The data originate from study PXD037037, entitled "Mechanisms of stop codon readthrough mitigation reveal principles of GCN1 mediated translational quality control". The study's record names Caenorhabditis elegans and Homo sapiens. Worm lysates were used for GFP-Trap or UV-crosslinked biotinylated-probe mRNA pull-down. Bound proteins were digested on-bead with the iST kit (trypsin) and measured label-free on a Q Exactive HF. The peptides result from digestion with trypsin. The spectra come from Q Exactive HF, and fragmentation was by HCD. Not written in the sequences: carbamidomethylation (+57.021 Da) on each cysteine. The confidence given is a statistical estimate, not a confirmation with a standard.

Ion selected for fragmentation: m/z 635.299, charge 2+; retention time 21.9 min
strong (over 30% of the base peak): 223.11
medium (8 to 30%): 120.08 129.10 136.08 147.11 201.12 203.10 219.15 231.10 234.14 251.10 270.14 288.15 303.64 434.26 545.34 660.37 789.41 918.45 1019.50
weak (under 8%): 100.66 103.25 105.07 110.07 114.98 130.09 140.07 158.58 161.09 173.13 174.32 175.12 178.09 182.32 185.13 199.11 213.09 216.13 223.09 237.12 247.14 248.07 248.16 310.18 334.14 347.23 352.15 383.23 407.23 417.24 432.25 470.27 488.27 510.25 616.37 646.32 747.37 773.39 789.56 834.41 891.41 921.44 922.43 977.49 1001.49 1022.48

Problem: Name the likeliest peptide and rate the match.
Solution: SYTEEDLREK (confidence 0.99)

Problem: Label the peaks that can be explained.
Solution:
m/z 223.11: a2
m/z 1019.50: y8
m/z 545.34: y4
m/z 251.10: b2
m/z 136.08: Y immonium
m/z 918.45: y7
m/z 789.41: y6
m/z 129.10: y1-H2O
m/z 147.11: y1
m/z 660.37: y5
m/z 203.10: internal-TE-CO
m/z 231.10: internal-TE
m/z 352.15: b3
m/z 334.14: b3-H2O
m/z 130.09: y1-NH3
m/z 432.25: y3
m/z 510.25: y8^2
m/z 213.09: internal-TE-H2O
m/z 1001.49: y8-H2O

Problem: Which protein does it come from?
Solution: RNA-binding protein 45 (RBM45, Q8IUH3, Homo sapiens), residues 130 to 139.